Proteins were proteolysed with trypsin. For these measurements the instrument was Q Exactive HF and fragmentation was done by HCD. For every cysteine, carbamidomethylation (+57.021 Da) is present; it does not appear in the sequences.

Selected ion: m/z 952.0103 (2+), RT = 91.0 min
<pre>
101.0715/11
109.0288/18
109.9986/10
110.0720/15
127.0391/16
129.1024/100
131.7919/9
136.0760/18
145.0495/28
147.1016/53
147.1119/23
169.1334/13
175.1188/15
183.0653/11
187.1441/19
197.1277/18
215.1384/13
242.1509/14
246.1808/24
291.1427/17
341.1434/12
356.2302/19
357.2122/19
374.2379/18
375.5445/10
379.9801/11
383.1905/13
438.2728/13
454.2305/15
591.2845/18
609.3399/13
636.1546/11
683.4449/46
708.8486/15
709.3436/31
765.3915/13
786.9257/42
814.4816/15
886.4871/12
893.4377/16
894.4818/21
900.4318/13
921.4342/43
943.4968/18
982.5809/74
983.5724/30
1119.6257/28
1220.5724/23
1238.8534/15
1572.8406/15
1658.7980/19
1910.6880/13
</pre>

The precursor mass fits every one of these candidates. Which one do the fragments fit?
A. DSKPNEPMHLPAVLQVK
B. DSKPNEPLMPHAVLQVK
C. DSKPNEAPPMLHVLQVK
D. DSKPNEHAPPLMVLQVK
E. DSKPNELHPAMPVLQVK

Best fit: E
The b and y ion matches total 8 for A, 8 for B, 8 for C, 8 for D and 14 for E.

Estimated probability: 0.99
Ion assignments: 147.1119 is y1 +K, 246.1808 is y2 +V, 374.2379 is y3 +Q, 683.4449 is y6 +PVL, 814.4816 is y7 +M, 982.5809 is y9 +PA, 1119.6257 is y10 +H, 1572.8406 is y14, 786.9257 is y14(2+), 894.4818 is y16(2+) +SK, 921.4342 is b8, 1220.5724 is b11 +PAM, 708.8486 is b13(2+) +PV, 765.3915 is b14(2+) +L, 129.1024 is y1-18, 356.2302 is y3-18, 357.2122 is y3-17, 893.4377 is a8, 943.4968 is parent-17(2+), 169.1334 is internal-PV-28, 197.1277 is internal-PV, 242.1509 is internal-LQ, 341.1434 is internal-PNE, 454.2305 is internal-PNEL, 591.2845 is internal-PNELH, 609.3399 is internal-PAMPVL, 101.0715 is immonium Q, 110.0720 is immonium H